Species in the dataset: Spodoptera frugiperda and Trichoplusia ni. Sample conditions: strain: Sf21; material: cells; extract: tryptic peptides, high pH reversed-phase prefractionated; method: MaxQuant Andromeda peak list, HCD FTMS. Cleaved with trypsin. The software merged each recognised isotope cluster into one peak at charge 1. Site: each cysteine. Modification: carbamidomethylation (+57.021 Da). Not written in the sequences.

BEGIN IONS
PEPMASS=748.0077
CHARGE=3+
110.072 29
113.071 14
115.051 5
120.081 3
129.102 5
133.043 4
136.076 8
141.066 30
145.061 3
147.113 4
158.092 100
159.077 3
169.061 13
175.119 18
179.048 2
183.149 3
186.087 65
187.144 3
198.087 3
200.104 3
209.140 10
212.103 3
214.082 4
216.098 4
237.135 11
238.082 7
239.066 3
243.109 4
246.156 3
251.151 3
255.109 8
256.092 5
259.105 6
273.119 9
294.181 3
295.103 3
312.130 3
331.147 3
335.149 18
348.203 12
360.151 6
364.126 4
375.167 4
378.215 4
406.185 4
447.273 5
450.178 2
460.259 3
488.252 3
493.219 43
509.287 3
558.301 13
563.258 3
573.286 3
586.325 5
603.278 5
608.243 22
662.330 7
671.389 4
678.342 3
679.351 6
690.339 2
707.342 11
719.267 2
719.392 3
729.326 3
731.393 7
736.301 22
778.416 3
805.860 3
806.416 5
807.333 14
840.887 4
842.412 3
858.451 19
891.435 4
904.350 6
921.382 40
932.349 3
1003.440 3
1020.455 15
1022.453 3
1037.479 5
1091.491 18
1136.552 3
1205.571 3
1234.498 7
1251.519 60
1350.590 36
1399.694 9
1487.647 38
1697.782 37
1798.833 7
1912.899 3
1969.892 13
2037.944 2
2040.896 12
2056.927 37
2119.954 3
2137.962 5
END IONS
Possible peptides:
- NASGNTPLHVCAVNAQDSCAR (99%)
Modifications: only the fixed ones
Molecular formula: C88H144N32O33S2
Monoisotopic mass: 2241.0015 Da
Mass error: -0.1 ppm
Explained intensity: 74%
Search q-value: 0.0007
Precursor neutral mass: 2241.001 Da
Order taken from the database: N1-A2, G4-N5, P7-L8
Matched peaks:
imm H: 110.072
imm C(cam): 133.043
internal AS-H2O: 141.066
internal SG: 145.061
a2: 158.092
internal AS: 159.077
b2-NH3: 169.061
y1: 175.119
b2: 186.087
internal NT-H2O: 198.087
internal AQ: 200.104
internal HV-CO: 209.140
internal NT: 216.098
internal HV: 237.135
y2: 246.156
internal LH: 251.151
b3-H2O: 255.109
b3-NH3: 256.092
internal SGN: 259.105
b3: 273.119
b4-H2O: 312.130
internal PLH: 348.203
internal SGNT: 360.151
y3: 406.185
internal PLHV: 447.273
y4: 493.219
b12-NH3^2: 603.278
y5: 608.243
internal PLHVCA: 678.342
y6: 736.301
y7: 807.333
y15-NH3^2: 840.887
y8-NH3: 904.350
y8: 921.382
y9: 1020.455
y10: 1091.491
y11-NH3: 1234.498
y11: 1251.519
y12: 1350.590
y13: 1487.647
y15: 1697.782
y16: 1798.833
y18: 1969.892
y19: 2056.927